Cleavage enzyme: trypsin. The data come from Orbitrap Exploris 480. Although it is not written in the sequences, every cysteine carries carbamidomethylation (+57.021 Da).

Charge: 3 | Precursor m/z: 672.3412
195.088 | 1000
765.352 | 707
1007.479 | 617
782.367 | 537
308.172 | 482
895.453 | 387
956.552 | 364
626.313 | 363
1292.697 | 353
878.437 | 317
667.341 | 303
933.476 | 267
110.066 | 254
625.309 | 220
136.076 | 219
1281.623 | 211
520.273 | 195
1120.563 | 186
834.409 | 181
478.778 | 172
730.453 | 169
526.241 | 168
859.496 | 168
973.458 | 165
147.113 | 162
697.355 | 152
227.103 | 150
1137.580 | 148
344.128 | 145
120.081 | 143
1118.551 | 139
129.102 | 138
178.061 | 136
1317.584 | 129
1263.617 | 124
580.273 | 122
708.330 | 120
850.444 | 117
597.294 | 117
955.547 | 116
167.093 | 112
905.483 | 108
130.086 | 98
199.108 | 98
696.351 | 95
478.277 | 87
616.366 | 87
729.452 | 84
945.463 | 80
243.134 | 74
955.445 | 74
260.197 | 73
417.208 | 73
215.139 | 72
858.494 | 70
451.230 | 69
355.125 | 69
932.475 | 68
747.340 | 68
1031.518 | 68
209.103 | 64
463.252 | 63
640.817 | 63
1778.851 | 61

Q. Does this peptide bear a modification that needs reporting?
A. None to report.

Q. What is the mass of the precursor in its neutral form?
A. Computed: 2014.002 Da. Method: (m/z − 1.00728) × 3.

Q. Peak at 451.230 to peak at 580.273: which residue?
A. Spacing 129.043 -> glutamate (E), residue mass 129.043.

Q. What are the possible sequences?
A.
- AHLEEQGIEILDFGTNTK (99%)

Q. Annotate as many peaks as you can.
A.
147.113: y1
463.252: y4
520.273: y5
667.341: y6
782.367: y7
895.453: y8
1137.580: y10
209.103: b2
451.230: b4
580.273: b5
708.330: b6
765.352: b7
878.437: b8
1007.479: b9
1120.563: b10
129.102: y1-18
130.086: y1-17
747.340: b7-18
850.444: a8
120.081: imm(F)